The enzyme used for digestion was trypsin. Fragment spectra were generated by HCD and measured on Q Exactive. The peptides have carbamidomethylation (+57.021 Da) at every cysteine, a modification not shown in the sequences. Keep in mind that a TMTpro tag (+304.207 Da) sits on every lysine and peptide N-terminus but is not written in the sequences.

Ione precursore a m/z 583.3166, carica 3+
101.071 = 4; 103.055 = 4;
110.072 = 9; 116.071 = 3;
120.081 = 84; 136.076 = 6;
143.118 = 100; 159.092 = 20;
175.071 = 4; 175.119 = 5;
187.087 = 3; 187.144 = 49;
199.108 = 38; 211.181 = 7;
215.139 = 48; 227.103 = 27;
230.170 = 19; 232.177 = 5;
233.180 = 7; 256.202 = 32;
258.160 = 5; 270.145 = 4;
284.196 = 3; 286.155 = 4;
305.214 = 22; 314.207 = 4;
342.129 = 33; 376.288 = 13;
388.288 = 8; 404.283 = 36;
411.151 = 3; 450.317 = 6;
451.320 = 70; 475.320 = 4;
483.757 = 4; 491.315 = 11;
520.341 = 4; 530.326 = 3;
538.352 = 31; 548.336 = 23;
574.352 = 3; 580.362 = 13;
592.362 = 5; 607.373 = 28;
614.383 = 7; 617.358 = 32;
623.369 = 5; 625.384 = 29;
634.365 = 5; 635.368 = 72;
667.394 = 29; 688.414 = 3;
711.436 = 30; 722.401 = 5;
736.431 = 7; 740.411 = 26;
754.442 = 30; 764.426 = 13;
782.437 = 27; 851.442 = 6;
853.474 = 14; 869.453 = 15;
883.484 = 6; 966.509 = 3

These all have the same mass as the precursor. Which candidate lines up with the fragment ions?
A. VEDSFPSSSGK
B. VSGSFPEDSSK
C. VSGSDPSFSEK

Selected: B, VSGSFPEDSSK. Totals of matched b and y ions: 2 for A, 12 for B and 7 for C.

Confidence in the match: high
Assigned peaks: 120.081 [immonium F], 175.071 [internal SS], 199.108 [internal PE-CO], 227.103 [internal PE], 305.214 [whole tag], 342.129 [internal PED], 376.288 [a1], 404.283 [b1], 451.320 [y1], 483.757 [y6²⁺], 491.315 [b2], 520.341 [a3], 530.326 [b3-H2O], 538.352 [y2], 548.336 [b3], 607.373 [y3-H2O], 617.358 [b4-H2O], 625.384 [y3], 635.368 [b4], 722.401 [y4-H2O], 740.411 [y4], 754.442 [a5], 764.426 [b5-H2O], 782.437 [b5], 851.442 [y5-H2O], 869.453 [y5], 966.509 [y6]